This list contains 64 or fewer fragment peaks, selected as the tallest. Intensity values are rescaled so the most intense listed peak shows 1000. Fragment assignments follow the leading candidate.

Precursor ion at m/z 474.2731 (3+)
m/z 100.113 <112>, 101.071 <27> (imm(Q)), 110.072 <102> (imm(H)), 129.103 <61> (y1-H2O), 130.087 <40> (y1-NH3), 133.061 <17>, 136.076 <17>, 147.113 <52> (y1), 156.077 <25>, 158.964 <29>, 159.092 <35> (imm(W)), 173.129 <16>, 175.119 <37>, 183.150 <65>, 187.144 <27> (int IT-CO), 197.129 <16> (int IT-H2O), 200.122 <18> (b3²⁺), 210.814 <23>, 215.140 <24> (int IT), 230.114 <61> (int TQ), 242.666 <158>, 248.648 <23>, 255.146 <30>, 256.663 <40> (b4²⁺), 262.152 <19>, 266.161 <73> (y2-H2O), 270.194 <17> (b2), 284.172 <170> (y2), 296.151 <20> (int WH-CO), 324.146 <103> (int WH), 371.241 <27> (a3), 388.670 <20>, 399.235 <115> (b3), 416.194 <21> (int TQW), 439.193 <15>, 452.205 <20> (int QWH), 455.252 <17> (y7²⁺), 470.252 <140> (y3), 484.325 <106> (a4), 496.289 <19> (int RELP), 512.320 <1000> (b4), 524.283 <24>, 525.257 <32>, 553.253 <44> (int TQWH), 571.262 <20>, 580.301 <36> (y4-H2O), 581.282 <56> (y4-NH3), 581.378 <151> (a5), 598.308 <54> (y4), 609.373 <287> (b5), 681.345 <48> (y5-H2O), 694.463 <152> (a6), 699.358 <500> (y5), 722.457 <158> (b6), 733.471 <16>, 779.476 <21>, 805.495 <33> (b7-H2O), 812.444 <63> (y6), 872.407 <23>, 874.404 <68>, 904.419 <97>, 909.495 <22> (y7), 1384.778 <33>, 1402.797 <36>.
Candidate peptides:
  IRELPITQWHK (99%)
Precursor error: -0.8 ppm
Share of listed intensity explained: 80%
Backbone bonds with an ion: 9 of 10
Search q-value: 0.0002
Source protein: Uncharacterized protein (NCAV_1162, A0A2K5ARU7)
Species: Candidatus Nitrosocaldus
Measured neutral mass: 1419.797 Da

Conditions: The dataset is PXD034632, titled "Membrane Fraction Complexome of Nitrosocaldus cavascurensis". The sample derives from Candidatus Nitrosocaldus cavascurensis. The protease here was trypsin. Spectra were acquired on Q Exactive HF. The software merged each recognised isotope cluster into one peak at charge 1.